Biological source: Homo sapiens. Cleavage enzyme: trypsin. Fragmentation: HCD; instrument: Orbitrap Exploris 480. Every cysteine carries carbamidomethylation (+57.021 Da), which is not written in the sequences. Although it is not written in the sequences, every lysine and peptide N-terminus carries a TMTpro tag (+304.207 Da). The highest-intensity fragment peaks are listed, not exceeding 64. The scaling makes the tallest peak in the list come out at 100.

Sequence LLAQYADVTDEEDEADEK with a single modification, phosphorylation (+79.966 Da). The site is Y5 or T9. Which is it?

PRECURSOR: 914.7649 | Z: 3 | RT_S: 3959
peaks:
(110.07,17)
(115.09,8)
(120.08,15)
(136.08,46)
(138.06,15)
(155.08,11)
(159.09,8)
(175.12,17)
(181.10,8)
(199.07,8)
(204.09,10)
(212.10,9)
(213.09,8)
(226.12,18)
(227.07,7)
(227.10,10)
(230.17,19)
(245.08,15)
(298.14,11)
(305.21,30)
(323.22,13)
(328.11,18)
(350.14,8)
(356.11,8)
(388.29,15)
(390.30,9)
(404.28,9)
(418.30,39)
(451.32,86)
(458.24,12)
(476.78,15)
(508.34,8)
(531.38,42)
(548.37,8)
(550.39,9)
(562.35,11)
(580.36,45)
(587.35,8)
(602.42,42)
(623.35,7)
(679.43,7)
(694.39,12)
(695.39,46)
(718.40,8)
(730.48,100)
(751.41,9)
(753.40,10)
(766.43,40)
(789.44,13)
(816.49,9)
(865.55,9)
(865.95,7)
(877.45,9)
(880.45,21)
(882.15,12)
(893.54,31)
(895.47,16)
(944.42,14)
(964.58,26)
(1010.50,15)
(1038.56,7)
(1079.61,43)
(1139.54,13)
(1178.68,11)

For b5 at 893.54, b6 at 964.58 and b7 at 1079.61, T9 gives a match and placement on Y5 gives none. The modified residue is T9: LLAQYADVT[+79.9663]DEEDEADEK.

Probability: 99%
Fragment ions: b4 730.48 | y1 451.32 | y3 695.39 | Y immonium 136.08 | y2 580.36 | b7 1079.61 | b2 531.38 | b3 602.42 | y4 766.43 | b1 418.30 | b5 893.54 | cleaved tag 305.21 | b6 964.58 | y5 895.47 | y6 1010.50 | internal-DE 245.08 | y7 1139.54 | y2-H2O 562.35 | b8 1178.68 | y5-H2O 877.45 | a5 865.55 | a1 390.30 | internal-YAD 350.14 | internal-DE-H2O 227.07